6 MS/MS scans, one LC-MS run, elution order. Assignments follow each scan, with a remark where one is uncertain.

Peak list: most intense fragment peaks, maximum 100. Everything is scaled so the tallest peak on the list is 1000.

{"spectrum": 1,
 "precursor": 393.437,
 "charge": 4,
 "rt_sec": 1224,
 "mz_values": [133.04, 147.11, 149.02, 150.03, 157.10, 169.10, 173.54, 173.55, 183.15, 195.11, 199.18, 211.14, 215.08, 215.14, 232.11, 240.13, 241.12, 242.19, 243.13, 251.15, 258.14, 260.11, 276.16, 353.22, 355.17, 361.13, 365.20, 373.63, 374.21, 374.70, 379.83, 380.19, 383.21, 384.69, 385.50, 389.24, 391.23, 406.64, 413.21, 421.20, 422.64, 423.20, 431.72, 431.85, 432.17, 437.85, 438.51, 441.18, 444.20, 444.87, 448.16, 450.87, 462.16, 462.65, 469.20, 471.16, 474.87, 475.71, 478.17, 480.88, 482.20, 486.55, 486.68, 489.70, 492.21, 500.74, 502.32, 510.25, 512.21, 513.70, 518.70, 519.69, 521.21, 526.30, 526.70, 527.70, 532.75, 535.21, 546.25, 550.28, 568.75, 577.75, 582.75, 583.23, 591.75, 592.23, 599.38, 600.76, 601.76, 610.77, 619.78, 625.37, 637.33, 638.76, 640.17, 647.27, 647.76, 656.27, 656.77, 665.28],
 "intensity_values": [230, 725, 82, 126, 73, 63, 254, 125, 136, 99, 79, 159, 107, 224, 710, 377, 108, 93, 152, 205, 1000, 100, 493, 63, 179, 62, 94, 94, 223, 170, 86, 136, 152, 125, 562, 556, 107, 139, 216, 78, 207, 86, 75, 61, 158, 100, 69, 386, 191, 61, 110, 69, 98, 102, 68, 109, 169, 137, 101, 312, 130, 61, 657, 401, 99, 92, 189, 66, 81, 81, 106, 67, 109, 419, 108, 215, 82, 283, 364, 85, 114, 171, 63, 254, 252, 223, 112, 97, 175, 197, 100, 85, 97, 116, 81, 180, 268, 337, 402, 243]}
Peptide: LKEC(cam)C(cam)DKPLLEK, carrying a calcium ion in place of two protons (+37.947 Da) at an undetermined site (90%)
Taxon: Bos taurus
Assignments:
mz,ion
147.11,y1
276.16,y2
389.24,y3
502.32,y4
599.38,y5
600.76,y9^2+
665.28,y10^2+
486.55,y11^3+
242.19,b2
422.64,b6^2+
486.68,b7^2+
535.21,b8^2+
591.75,b9^2+
258.14,y2-H2O
431.72,y7-H2O^2+
656.27,y10-H2O^2+
353.22,b3-H2O
478.17,b7-NH3^2+
526.70,b8-NH3^2+
582.75,b9-H2O^2+
492.21,int D(ca)KPL
133.04,C(cam) immonium
656.77,y10-H2O^2+ M+1

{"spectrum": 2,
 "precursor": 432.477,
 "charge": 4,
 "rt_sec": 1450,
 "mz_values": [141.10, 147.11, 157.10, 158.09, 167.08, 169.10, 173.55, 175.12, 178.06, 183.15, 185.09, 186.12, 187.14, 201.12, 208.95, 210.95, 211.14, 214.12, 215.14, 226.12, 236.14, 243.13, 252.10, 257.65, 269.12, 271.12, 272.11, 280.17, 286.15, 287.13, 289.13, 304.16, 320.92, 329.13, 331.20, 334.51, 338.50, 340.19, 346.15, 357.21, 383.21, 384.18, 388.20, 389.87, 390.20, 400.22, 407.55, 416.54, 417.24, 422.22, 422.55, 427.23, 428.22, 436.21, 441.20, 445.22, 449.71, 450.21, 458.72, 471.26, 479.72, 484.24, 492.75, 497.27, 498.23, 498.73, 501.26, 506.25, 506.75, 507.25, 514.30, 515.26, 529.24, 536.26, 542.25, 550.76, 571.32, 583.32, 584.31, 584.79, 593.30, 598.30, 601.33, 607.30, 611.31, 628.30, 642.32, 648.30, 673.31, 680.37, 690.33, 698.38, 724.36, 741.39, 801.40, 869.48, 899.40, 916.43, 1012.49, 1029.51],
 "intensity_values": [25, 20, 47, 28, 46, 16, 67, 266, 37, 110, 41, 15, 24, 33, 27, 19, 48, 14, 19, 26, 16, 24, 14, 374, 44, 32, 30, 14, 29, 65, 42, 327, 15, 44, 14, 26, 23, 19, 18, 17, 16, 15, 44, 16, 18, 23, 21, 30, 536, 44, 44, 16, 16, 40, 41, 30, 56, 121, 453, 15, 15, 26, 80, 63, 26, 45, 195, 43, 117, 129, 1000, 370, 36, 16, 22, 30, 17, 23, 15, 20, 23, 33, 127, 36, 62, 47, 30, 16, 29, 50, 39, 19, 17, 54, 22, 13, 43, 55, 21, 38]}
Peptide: (cam)-C(cam)KVNNKDLPSPIER (60%)
Assignments:
mz,ion
175.12,y1
304.16,y2
417.24,y3
514.30,y4
257.65,y4^2+
601.33,y5
698.38,y6
428.22,y11^3+
346.15,b2
445.22,b3
673.31,b5
801.40,b6
916.43,b7
458.72,b7^2+
1029.51,b8
515.26,b8^2+
607.30,b10^2+
158.09,y1-NH3
286.15,y2-H2O
287.13,y2-NH3
400.22,y3-NH3
497.27,y4-NH3
583.32,y5-H2O
680.37,y6-H2O
329.13,b2-NH3
899.40,b7-NH3
449.71,b7-H2O^2+
450.21,b7-NH3^2+
1012.49,b8-NH3
506.25,b8-H2O^2+
506.75,b8-NH3^2+
598.30,b10-H2O^2+
157.10,int PS-CO
167.08,int PS-H2O
183.15,int LP-CO
185.09,int PS
186.12,int VN-CO
211.14,int LP
214.12,int VN
215.14,int IE-CO
243.13,int IE
340.19,int PIE
357.21,int KDL
471.26,int NKDL
507.25,b8-NH3^2+ M+1

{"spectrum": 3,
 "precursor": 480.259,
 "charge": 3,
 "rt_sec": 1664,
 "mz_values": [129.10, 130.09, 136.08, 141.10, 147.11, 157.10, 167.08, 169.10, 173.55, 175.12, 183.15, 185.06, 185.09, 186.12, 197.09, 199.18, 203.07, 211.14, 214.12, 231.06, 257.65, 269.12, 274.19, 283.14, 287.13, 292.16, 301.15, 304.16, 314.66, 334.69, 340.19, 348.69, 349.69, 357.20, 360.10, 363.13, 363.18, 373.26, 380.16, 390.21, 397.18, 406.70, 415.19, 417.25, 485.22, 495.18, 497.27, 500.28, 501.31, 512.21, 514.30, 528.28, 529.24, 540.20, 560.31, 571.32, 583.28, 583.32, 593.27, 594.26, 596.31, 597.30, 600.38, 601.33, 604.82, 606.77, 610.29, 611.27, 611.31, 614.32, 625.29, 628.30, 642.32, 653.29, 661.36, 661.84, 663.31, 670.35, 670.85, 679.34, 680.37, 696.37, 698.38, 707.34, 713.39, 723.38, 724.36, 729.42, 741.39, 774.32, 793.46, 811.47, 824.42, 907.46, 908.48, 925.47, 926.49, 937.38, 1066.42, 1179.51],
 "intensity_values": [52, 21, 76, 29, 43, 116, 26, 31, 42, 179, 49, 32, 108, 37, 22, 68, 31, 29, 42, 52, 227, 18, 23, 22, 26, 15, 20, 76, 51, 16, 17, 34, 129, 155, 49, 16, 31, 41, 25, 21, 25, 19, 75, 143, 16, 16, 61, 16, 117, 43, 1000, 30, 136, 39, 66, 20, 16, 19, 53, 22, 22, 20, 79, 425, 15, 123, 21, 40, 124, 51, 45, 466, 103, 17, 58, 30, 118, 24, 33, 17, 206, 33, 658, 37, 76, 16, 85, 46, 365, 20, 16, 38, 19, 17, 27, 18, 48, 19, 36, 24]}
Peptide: VNNK(cam)DLPSPIER (65%); (cam)-VNNKDLPSPIER (10%)
Same sequence; the site is what is uncertain.
Assignments (best match):
mz,ion
175.12,y1
304.16,y2
417.25,y3
514.30,y4
257.65,y4^2+
601.33,y5
698.38,y6
349.69,y6^2+
811.47,y7
926.49,y8
670.35,y11^2+
214.12,b2
628.30,b5
314.66,b5^2+
741.39,b6
925.47,b8
287.13,y2-NH3
497.27,y4-NH3
583.32,y5-H2O
292.16,y5-H2O^2+
680.37,y6-H2O
793.46,y7-H2O
908.48,y8-H2O
661.84,y11-NH3^2+
197.09,b2-NH3
610.29,b5-H2O
611.27,b5-NH3
723.38,b6-H2O
724.36,b6-NH3
907.46,b8-H2O
186.12,a2
713.39,a6
157.10,int PS-CO
167.08,int PS-H2O
183.15,int LP-CO
185.09,int PS
211.14,int LP
301.15,int K(cam)D
340.19,int PIE
415.19,int NK(cam)D
528.28,int NK(cam)DL
529.24,int NNK(cam)D
670.85,y11^2+ M+1

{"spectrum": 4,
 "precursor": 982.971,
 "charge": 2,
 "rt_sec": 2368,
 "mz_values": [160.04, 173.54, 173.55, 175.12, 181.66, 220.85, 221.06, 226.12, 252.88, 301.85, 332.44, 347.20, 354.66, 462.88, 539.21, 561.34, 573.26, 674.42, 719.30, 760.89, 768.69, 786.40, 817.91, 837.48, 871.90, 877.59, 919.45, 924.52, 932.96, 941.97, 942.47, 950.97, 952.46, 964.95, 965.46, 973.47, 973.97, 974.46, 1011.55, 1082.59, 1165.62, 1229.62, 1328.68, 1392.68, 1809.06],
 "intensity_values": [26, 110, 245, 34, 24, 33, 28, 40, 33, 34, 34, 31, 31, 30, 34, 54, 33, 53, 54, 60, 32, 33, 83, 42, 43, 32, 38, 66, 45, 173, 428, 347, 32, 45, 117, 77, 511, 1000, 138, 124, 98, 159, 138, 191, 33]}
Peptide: QSN(deam)NKYM(ox)ASSYLTLTAR (85%)
Molecular formula: C83H133N23O30S
Residues whose order the peaks leave open: Q1-N3, T13-L14, T15-A16
Assignments:
mz,ion
175.12,y1
347.20,y3
561.34,y5
674.42,y6
837.48,y7
924.52,y8
1011.55,y9
1082.59,y10
1229.62,y11
1392.68,y12
760.89,y13^2+
817.91,y14^2+
573.26,b5
1165.62,y11-CH4SO
1328.68,y12-CH4SO
719.30,b6-NH3
950.97,precursor-CH4SO^2+
973.97,precursor-H2O^2+
974.46,precursor-NH3^2+

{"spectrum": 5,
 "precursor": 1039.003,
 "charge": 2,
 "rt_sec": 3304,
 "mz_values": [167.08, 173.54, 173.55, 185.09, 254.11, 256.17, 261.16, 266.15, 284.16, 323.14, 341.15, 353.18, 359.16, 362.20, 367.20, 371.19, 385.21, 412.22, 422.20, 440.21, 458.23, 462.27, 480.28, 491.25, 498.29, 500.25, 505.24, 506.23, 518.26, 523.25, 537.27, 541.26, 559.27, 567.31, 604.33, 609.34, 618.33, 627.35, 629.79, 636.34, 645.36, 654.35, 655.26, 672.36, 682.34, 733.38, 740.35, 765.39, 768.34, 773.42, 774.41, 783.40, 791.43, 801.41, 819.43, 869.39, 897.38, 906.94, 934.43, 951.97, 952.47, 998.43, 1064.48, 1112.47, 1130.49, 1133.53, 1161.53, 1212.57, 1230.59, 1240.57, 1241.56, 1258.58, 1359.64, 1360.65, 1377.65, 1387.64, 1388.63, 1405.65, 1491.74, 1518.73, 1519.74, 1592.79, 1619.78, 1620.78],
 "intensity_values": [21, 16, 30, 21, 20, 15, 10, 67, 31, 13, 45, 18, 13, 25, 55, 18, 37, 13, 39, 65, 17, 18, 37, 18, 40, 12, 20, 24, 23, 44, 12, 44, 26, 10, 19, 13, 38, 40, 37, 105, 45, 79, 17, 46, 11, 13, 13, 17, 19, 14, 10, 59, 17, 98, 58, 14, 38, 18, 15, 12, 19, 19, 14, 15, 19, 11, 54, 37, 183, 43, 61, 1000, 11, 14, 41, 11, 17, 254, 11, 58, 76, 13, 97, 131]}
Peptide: SSPSVTLFPPS(fo)SEELETNK (45%); SSPSVTLFPPSS(fo)EELETNK (45%)
Same sequence; the site is what is uncertain.
Assignments (best match):
mz,ion
261.16,y2
362.20,y3
491.25,y4
604.33,y5
733.38,y6
1064.48,y9
1161.53,y10
1258.58,y11
629.79,y11^2+
1405.65,y12
1518.73,y13
1619.78,y14
951.97,y17^2+
359.16,b4
458.23,b5
559.27,b6
672.36,b7
819.43,b8
1240.57,y11-H2O
1241.56,y11-NH3
1387.64,y12-H2O
1388.63,y12-NH3
254.11,b3-H2O
341.15,b4-H2O
440.21,b5-H2O
541.26,b6-H2O
654.35,b7-H2O
801.41,b8-H2O
791.43,a8
167.08,int SP-H2O
185.09,int SP
266.15,int PSV-H2O
284.16,int PSV
371.19,int SPSV
385.21,int PSVT
498.29,int PSVTL
645.36,int PSVTLF
655.26,int PPS(fo)SEE
952.47,y17^2+ M+1
1519.74,y13 M+1
1620.78,y14 M+1

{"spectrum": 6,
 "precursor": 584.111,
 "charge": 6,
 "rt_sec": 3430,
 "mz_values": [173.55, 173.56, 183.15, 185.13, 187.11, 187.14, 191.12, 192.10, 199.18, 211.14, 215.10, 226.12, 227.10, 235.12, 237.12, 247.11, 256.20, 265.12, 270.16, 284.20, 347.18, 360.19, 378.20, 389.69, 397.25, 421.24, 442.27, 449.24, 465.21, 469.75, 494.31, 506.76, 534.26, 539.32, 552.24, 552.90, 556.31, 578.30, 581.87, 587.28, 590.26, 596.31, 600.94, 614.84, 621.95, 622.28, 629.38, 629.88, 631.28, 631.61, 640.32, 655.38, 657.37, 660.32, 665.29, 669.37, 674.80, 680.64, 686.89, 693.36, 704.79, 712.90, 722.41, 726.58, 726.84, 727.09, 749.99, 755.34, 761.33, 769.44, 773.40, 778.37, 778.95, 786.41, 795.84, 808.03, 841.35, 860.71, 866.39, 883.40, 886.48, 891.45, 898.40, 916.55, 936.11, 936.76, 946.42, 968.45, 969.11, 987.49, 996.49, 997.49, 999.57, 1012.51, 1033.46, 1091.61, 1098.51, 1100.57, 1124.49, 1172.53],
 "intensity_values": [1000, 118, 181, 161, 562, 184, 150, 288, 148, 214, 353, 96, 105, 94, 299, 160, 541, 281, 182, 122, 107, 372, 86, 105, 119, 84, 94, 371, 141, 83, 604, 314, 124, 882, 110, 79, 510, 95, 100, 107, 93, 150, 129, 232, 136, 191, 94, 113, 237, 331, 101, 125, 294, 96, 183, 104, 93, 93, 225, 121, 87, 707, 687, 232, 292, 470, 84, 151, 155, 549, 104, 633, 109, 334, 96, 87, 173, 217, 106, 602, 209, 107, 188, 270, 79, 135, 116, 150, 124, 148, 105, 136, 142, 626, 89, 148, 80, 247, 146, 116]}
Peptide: YTIAFPLIC(cam)AHFVHC(cam)VHEMC(cam)PEEYPHLK picked at isotope +1 (99%)
Molecular formula: C160H232N40O41S4
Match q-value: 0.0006
Taxon: Mus musculus
Residues whose order the peaks leave open: Y1-T2, C9-M19, P21-E22, H26-K28
Assignments:
mz,ion
397.25,y3
494.31,y4
657.37,y5
786.41,y6
1012.51,y8
506.76,y8^2+
1172.53,y9
860.71,y20^3+
898.40,y21^3+
968.45,y23^3+
265.12,b2
378.20,b3
449.24,b4
596.31,b5
693.36,b6
247.11,b2-H2O
360.19,b3-H2O
578.30,b5-H2O
237.12,a2
421.24,a4

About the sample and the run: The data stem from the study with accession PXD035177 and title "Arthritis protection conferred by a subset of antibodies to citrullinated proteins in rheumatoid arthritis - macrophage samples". The sample comes from Mus musculus. The sample: material: macrophage protein extract; treatment: LPS stimulation overnight; dose: 500 ng/ml LPS; extract: immunoprecipitation with biotinylated monoclonal antibody. The proteins underwent trypsin digestion. MS2 spectra: HCD, acquired on Orbitrap Fusion Lumos.